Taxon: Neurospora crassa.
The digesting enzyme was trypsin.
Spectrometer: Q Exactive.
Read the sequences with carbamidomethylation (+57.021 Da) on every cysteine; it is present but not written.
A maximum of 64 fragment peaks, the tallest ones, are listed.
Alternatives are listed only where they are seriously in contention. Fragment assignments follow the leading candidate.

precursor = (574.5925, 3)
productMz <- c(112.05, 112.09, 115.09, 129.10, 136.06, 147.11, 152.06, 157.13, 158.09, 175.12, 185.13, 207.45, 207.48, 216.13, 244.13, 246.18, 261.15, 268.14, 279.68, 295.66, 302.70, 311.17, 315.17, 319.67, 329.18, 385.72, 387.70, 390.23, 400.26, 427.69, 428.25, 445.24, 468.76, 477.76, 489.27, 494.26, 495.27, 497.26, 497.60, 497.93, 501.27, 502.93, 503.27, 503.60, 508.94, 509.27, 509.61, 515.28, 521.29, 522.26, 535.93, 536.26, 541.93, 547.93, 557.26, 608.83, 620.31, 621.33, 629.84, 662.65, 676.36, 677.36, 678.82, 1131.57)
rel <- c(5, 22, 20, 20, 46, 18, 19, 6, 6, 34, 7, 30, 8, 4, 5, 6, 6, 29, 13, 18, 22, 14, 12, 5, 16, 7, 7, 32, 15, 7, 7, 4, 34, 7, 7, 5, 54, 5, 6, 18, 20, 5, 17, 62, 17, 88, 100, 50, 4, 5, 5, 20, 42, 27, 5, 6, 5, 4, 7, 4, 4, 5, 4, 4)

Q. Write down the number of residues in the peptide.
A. Residue count: 13.

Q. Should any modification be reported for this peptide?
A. Yes. Modification list: cyclisation to pyroglutamate on the N-terminus, phosphorylation on S5 and phosphorylation on S7.

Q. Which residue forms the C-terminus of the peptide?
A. R = arginine.

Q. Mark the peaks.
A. 541.93: p-H3PO4^3+; 175.12: y1; 468.76: y8-H3PO4^2+; 268.14: b2; 112.09: imm(R-NH3); 295.66: b5-H3PO4^2+; 279.68: y4^2+; 427.69: b7-H3PO4^2+; 385.72: y6^2+; 261.15: b4^2+; 158.09: y1-NH3; 521.29: b4; 678.82: y11-H3PO4^2+

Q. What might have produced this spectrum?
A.
- [Gln->pyro-Glu]-QRPRS[Phospho]PS[Phospho]PDRNIR (very strong)